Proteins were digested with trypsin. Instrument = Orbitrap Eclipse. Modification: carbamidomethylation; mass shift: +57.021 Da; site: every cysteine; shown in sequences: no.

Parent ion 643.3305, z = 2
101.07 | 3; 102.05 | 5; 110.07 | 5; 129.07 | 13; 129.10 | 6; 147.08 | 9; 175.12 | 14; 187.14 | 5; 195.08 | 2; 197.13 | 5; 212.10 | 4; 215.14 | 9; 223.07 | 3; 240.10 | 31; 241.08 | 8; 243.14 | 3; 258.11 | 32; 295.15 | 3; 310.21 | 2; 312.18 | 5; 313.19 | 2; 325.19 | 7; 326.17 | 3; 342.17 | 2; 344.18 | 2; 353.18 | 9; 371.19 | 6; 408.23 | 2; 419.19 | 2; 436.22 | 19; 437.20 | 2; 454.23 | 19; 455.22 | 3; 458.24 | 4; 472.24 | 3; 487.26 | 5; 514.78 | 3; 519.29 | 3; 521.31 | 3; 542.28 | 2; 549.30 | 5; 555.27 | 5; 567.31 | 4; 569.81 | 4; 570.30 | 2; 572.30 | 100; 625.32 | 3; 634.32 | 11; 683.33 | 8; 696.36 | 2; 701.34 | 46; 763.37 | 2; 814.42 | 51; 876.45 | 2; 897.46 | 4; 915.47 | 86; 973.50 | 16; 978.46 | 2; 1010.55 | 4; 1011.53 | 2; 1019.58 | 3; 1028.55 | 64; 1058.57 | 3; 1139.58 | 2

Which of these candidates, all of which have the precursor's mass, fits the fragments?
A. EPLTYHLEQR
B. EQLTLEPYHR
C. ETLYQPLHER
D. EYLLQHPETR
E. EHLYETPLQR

B

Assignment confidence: 0.99
Peaks accounted for: 101.07 Imm-Q, 102.05 a1, 110.07 Imm-H, 175.12 y1, 187.14 internal-LT-CO, 197.13 internal-LT-H2O, 215.14 internal-LT, 240.10 b2-H2O, 241.08 b2-NH3, 243.14 internal-LE, 258.11 b2, 295.15 y2-NH3, 312.18 y2, 326.17 internal-TLE-H2O, 342.17 y5-H2O++, 344.18 internal-TLE, 353.18 b3-H2O, 371.19 b3, 454.23 b4-H2O, 455.22 b4-NH3, 458.24 y7++, 472.24 b4, 514.78 y8++, 555.27 y4-NH3, 567.31 b5-H2O, 569.81 y9-H2O++, 570.30 y9-NH3++, 572.30 y4, 634.32 precursor-H2O++, 683.33 y5-H2O, 696.36 b6-H2O, 701.34 y5, 814.42 y6, 897.46 y7-H2O, 915.47 y7, 1010.55 y8-H2O, 1011.53 y8-NH3, 1028.55 y8, 1139.58 y9-NH3